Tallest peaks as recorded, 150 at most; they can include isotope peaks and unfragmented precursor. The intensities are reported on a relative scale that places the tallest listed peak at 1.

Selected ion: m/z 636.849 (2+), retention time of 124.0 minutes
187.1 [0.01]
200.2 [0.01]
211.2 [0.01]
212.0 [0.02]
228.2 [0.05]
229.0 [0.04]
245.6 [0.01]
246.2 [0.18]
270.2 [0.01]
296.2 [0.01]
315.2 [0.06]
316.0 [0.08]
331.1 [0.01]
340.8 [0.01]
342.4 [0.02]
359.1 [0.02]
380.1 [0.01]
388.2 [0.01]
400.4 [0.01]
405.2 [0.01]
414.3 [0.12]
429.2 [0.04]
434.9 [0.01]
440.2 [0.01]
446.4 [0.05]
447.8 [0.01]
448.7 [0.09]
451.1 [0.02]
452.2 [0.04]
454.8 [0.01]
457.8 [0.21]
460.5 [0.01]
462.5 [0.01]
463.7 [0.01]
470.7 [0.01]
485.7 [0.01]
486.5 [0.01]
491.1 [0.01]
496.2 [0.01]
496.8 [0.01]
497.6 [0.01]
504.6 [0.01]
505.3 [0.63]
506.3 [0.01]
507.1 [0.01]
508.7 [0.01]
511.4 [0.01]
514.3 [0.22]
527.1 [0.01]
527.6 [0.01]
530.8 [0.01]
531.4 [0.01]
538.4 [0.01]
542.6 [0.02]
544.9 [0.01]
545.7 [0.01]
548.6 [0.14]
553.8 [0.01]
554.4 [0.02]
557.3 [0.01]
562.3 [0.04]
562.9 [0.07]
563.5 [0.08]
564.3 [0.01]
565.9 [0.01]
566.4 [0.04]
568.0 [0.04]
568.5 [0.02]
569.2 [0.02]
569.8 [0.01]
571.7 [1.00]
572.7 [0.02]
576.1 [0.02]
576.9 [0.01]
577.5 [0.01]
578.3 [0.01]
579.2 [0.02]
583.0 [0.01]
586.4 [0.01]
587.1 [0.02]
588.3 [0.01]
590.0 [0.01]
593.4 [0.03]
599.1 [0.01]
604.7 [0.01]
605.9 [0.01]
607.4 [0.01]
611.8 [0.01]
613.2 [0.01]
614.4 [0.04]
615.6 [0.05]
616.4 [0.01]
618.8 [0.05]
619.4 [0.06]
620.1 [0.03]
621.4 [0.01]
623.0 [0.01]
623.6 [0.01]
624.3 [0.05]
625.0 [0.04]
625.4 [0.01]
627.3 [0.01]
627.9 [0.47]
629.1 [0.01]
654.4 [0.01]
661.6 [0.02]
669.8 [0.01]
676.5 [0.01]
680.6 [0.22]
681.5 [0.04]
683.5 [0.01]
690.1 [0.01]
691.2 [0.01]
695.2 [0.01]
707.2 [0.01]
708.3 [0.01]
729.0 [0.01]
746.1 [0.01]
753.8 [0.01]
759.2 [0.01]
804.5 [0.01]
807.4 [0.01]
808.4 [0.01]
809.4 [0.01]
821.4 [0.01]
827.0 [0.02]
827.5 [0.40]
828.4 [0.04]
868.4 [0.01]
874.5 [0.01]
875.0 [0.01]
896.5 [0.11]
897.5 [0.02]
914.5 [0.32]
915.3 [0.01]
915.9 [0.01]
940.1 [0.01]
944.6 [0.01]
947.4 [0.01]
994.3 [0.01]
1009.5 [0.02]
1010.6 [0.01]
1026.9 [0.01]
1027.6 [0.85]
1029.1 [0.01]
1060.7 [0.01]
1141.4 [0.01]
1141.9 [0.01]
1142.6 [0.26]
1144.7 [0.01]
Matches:
1. (tmtpro)-FNNFSLNL (0.99)
Molecular formula: C53[13C]7H90N12[15N]2O16
Theoretical neutral mass: 1271.6835 Da
Backbone bonds with an ion: 6 of 7
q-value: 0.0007
Specificity: one end was not made by the enzyme
Assignments: 246.2 = y2 | 359.1 = y3 | 446.4 = y4 | 593.4 = y5 | 452.2 = b1 | 566.4 = b2 | 827.5 = b4 | 914.5 = b5 | 1027.6 = b6 | 228.2 = y2-H2O | 429.2 = y4-NH3 | 896.5 = b5-H2O | 627.9 = prec-H2O^2+ | 828.4 = b4 M+1 | 915.3 = b5 M+1

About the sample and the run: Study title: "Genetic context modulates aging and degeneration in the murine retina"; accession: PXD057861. The sample material stems from Mus musculus. Sample details: material: retina; mixed conditions: nine mouse strains at 4, 12 and 18 months, both sexes, plus pooled carrier channel. enzyme=trypsin. The spectra come from Orbitrap Eclipse, and fragmentation was by CID. MS2 resolution: low (0.5 m/z tolerance).